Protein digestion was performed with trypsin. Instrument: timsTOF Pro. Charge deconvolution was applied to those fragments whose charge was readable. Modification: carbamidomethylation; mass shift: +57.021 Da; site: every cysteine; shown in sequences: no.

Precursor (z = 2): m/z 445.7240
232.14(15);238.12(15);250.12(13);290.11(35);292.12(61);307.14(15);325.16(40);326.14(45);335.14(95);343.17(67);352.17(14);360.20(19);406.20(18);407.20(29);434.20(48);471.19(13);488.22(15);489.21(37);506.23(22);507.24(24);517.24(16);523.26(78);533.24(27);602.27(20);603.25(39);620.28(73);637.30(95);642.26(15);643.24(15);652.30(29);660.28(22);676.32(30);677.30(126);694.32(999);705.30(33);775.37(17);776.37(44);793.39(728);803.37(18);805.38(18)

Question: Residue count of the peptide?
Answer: 8 residues.

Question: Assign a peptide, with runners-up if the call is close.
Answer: PVGNYQGR 99%

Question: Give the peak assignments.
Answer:
694.32  y6
793.39  y7
677.30  y6-NH3
335.14  internal GNY
637.30  y5
523.26  y4
620.28  y5-NH3
343.17  y3-NH3
434.20  internal VGNY
776.37  y7-NH3
506.23  y4-NH3
360.20  y3
232.14  y2